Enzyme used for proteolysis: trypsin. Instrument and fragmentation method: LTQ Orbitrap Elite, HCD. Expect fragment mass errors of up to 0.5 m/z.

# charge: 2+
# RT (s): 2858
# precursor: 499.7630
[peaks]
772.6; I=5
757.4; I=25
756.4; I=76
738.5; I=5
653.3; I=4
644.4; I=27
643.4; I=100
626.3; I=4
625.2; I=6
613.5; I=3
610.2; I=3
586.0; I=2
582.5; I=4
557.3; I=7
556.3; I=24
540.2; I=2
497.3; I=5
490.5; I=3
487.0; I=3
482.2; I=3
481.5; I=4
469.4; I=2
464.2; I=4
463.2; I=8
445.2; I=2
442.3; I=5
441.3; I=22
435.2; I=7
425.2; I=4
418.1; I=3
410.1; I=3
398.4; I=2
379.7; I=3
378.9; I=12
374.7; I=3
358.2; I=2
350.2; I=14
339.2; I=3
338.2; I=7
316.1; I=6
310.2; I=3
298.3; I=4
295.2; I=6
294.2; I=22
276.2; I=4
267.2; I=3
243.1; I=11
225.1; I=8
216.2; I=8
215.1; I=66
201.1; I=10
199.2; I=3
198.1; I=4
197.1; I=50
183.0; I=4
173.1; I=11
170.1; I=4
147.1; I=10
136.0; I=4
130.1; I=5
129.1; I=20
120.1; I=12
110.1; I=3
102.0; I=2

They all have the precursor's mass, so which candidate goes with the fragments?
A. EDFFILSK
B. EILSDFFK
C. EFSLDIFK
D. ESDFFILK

Candidate B.

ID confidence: 0.99
Labelled peaks:
  643.4 y5
  756.4 y6
  215.1 a2
  644.4 y5 iso1
  757.4 y6 iso1
  556.3 y4
  294.2 y2
  441.3 y3
  129.1 y1-H2O
  120.1 imm. F
  378.9 y6²⁺
  243.1 b2
  147.1 y1
  225.1 b2-H2O
  557.3 y4 iso1
  338.2 b3-H2O
  625.2 y5-H2O
  442.3 y3 iso1
  425.2 b4-H2O
  276.2 y2-H2O
  540.2 b5-H2O
  102.0 a1